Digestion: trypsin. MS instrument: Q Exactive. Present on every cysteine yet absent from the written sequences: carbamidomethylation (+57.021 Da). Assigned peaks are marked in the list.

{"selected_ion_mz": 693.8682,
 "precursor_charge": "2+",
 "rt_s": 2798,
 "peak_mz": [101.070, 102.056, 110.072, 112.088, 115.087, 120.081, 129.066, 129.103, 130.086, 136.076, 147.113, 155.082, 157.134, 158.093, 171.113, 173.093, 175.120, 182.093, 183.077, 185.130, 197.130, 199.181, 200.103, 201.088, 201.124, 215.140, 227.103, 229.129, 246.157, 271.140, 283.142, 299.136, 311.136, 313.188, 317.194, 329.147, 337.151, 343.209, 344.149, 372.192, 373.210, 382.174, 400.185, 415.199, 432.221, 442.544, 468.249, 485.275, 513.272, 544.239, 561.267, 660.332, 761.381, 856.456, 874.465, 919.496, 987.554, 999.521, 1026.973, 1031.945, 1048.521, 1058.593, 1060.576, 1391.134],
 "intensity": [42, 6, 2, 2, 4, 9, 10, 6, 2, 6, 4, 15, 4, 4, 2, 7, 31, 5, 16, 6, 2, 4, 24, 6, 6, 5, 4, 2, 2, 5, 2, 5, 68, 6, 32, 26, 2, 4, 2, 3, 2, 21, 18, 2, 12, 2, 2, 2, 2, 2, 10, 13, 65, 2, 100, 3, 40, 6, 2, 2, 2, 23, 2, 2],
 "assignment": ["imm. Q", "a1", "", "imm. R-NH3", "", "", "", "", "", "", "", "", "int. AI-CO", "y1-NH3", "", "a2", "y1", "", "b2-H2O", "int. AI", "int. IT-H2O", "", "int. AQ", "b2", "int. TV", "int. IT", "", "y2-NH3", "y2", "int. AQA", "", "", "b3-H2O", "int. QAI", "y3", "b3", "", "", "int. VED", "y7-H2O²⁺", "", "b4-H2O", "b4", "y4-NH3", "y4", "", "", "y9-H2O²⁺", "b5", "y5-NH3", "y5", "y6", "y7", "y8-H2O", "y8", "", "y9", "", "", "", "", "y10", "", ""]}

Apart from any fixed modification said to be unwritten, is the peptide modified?
No.

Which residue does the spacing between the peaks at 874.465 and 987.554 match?
Observed 113.089, residue mass 113.084, matched to leucine or isoleucine (L/I).

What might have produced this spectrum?
EAQAIITVEDAAR 99%

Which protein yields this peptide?
Cytosol non-specific dipeptidase (HMPREF9195_00954, A0AA87TF44, Treponema medium), residues 258 to 270.

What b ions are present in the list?
b2, b3, b4 and b5.

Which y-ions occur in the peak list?
y1, y2, y3, y4, y5, y6, y7, y8, y9 and y10.